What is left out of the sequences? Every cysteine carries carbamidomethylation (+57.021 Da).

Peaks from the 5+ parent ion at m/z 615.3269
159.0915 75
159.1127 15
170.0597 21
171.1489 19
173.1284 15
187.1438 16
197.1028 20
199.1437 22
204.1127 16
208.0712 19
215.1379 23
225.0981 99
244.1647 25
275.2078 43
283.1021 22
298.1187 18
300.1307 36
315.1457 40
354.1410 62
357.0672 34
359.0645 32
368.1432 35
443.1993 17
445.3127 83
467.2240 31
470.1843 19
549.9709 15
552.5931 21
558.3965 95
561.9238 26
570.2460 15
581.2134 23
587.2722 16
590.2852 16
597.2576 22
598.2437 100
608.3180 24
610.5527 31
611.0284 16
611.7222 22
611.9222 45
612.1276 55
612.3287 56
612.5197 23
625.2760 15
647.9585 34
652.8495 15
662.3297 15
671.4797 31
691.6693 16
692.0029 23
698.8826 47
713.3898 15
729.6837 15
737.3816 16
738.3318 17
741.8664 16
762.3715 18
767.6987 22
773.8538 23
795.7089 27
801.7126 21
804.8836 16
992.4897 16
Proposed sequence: SHELPCGHTQTVQAHYILNGGTLLGLKK
Confidence: fairly confident
PTMs: only the fixed ones | Elemental formula: C135H218N40O40S | Monoisotopic mass: 3071.5975 Da | Error: +0.2 ppm | Bonds covered: 13 of 27 | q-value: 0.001 | Precursor neutral mass: 3071.598 Da | Cleavage: one end was not made by the enzyme | Order not shown by the fragments: S1-H2, P5-Q13, Y16-L18, G25-L26
Fragment annotation:
- b2, 225.0981
- y5, 558.3965
- y4, 445.3127
- b3, 354.1410
- precursor-NH3 5+ 2nd isotope, 612.3287
- precursor-NH3 5+ isotope, 612.1276
- precursor-NH3 5+, 611.9222
- y2, 275.2078
- b4, 467.2240
- y6, 671.4797
- b15 3+, 561.9238
- b18 3+ isotope, 692.0029
- b14 2+, 773.8538
- precursor-H2O 5+, 611.7222
- b21 3+, 767.6987
- a2, 197.1028
- b13 2+, 738.3318
- b18 3+, 691.6693
- b19 3+, 729.6837

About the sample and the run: Conditions of this sample: material: plasma. Proteolysis was carried out with trypsin. The experiment used HCD for fragmentation.